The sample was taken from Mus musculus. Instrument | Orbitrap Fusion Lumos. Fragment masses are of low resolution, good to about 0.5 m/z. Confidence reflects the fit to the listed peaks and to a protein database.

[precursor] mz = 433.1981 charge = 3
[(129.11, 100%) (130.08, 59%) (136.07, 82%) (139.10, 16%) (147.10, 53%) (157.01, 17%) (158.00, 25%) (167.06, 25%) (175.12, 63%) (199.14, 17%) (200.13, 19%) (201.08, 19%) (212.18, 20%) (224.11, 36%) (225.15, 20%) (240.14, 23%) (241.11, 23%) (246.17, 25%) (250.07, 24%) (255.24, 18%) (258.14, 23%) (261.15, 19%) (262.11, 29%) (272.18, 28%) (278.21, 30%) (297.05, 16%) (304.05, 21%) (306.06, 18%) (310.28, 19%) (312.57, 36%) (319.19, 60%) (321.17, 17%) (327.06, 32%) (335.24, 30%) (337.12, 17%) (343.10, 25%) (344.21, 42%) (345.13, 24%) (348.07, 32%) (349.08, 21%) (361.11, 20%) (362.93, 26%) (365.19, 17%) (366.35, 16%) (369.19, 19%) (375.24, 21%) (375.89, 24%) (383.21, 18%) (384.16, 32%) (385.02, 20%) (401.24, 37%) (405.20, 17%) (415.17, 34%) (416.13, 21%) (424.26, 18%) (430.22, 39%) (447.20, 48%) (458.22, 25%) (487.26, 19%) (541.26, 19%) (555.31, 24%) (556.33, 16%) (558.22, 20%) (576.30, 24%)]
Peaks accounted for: [(175.12, "y1"), (262.11, "y2"), (319.19, "y3"), (447.20, "y4"), (576.30, "y5"), (458.22, "b4"), (555.31, "b5"), (278.21, "b5^2"), (415.17, "y8-H3PO4^2"), (312.57, "b6-H3PO4^2"), (224.11, "b2-H2O or y4^2")]
Putative IDs:
1) IKESPS(ph)EQGSR: likely
2) IKES(ph)PSEQGSR: unlikely
The site of the modification is ambiguous.
Protein: Calmin (Clmn, Q8C5W0); Location: 314-324; Neutral mass: 1296.572 Da